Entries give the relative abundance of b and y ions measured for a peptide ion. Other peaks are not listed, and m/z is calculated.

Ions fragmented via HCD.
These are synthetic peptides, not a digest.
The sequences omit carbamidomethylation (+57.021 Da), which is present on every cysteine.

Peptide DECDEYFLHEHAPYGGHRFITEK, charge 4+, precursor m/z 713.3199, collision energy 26
147.113 | 6 [y1]
245.077 | 32 [b2]
405.107 | 15 [b3]
593.629 | 8 [y15+++]
631.324 | 7 [y16+++]
680.346 | 35 [y17+++]
688.359 | 12 [y12++]
734.701 | 33 [y18+++]
756.889 | 9 [y13++]
777.715 | 26 [y19+++]
816.057 | 75 [y20+++]
821.410 | 7 [y14++]
869.401 | 100 [y21+++]
889.940 | 11 [y15++]
1020.016 | 7 [y17++]

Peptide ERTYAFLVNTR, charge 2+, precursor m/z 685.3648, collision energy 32
175.119 | 23 [y1]
276.167 | 6 [y2]
286.151 | 17 [b2]
384.687 | 1 [b6++]
387.199 | 4 [b3]
390.210 | 8 [y3]
441.229 | 3 [b7++]
489.278 | 11 [y4]
490.764 | 1 [b8++]
492.269 | 1 [y8++]
550.262 | 2 [b4]
598.309 | 1 [b10++]
602.362 | 16 [y5]
620.844 | 100 [y10++]
749.430 | 27 [y6]
768.367 | 15 [b6]
820.468 | 28 [y7]
881.452 | 21 [b7]
980.520 | 17 [b8]
983.531 | 20 [y8]
1084.579 | 37 [y9]
1094.563 | 10 [b9]
1195.611 | 6 [b10]

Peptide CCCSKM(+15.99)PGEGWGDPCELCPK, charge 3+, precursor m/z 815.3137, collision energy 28
147.113 | 3 [y1]
244.166 | 19 [y2]
321.069 | 16 [b2]
404.196 | 16 [y3]
452.207 | 39 [y7++]
481.099 | 10 [b3]
499.172 | 7 [b8++]
517.280 | 5 [y4]
563.693 | 14 [b9++]
568.131 | 4 [b4]
592.204 | 15 [b10++]
631.271 | 8 [y10++]
646.323 | 5 [y5]
685.243 | 13 [b11++]
696.226 | 8 [b5]
713.754 | 9 [b12++]
771.267 | 19 [b13++]
801.340 | 37 [y14++]
843.262 | 20 [b6]
874.857 | 3 [y15++]
903.406 | 100 [y7]
1018.433 | 16 [y8]
1062.436 | 16 [y18++]
1075.455 | 63 [y9]
1126.378 | 9 [b9]
1183.400 | 10 [b10]
1261.534 | 8 [y10]
1318.555 | 18 [y11]

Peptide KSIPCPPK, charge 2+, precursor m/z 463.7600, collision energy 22
147.113 | 1 [y1]
216.134 | 8 [b2]
244.166 | 4 [y2]
299.655 | 1 [y5++]
329.218 | 21 [b3]
341.218 | 22 [y3]
342.181 | 2 [b6++]
356.197 | 2 [y6++]
426.271 | 1 [b4]
501.249 | 3 [y4]
586.302 | 8 [b5]
598.302 | 87 [y5]
683.354 | 3 [b6]
711.386 | 23 [y6]
780.407 | 5 [b7]
798.418 | 100 [y7]

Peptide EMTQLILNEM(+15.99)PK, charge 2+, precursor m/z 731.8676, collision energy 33
147.113 | 20 [y1]
244.166 | 66 [y2]
261.090 | 34 [b2]
362.138 | 9 [b3]
391.201 | 28 [y3]
490.197 | 12 [b4]
520.244 | 18 [y4]
603.281 | 21 [b5]
634.286 | 49 [y5]
716.365 | 7 [b6]
747.371 | 100 [y6]
860.455 | 82 [y7]
973.539 | 50 [y8]
1101.597 | 12 [y9]
1202.645 | 11 [y10]

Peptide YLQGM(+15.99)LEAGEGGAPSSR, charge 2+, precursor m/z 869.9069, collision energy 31
175.119 | 8 [y1]
262.151 | 7 [y2]
277.155 | 29 [b2]
349.183 | 6 [y3]
405.213 | 21 [b3]
446.236 | 97 [y4]
462.235 | 9 [b4]
517.273 | 17 [y5]
565.775 | 1 [y12++]
574.294 | 15 [y6]
609.270 | 12 [b5]
631.316 | 67 [y7]
639.293 | 3 [y13++]
667.804 | 1 [y14++]
722.354 | 7 [b6]
731.833 | 17 [y15++]
760.358 | 18 [y8]
788.375 | 8 [y16++]
817.380 | 95 [y9]
851.397 | 8 [b7]
888.417 | 100 [y10]
922.434 | 7 [b8]
979.455 | 1 [b9]
1017.460 | 79 [y11]
1108.498 | 5 [b10]
1130.544 | 53 [y12]
1277.579 | 14 [y13]
1293.578 | 4 [b13]
1334.600 | 49 [y14]
1462.659 | 9 [y15]

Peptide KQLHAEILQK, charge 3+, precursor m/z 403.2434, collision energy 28
147.113 | 97 [y1]
254.156 | 81 [b4++]
257.161 | 39 [b2]
275.171 | 44 [y2]
289.674 | 21 [b5++]
351.213 | 11 [y6++]
354.195 | 71 [b6++]
370.245 | 15 [b3]
410.737 | 100 [b7++]
419.743 | 75 [y7++]
467.279 | 38 [b8++]
476.285 | 46 [y8++]
501.340 | 77 [y4]
507.304 | 52 [b4]
531.309 | 70 [b9++]
540.314 | 35 [y9++]
578.341 | 11 [b5]
630.382 | 79 [y5]
701.419 | 91 [y6]
707.383 | 52 [b6]
820.468 | 76 [b7]
838.478 | 25 [y7]
933.552 | 44 [b8]

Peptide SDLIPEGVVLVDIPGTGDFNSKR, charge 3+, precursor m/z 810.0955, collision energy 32
175.119 | 6 [y1]
203.066 | 19 [b2]
316.150 | 100 [b3]
429.234 | 10 [b4]
539.767 | 29 [y10++]
651.357 | 10 [y5]
809.433 | 29 [y15++]
823.406 | 7 [y7]
981.475 | 8 [y9]
1000.526 | 35 [y19++]
1078.528 | 94 [y10]
1191.612 | 20 [y11]
1306.639 | 25 [y12]
1405.707 | 15 [y13]
1518.791 | 13 [y14]
1617.859 | 10 [y15]

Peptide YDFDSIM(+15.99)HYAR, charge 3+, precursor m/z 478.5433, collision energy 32
175.119 | 21 [y1]
246.156 | 21 [y2]
273.643 | 5 [y4++]
279.098 | 38 [b2]
347.160 | 17 [y5++]
403.703 | 10 [y6++]
409.219 | 40 [y3]
447.219 | 46 [y7++]
504.732 | 39 [y8++]
546.278 | 100 [y4]
578.266 | 37 [y9++]
635.780 | 34 [y10++]
693.314 | 45 [y5]
806.398 | 11 [y6]
893.430 | 20 [y7]
1008.457 | 22 [y8]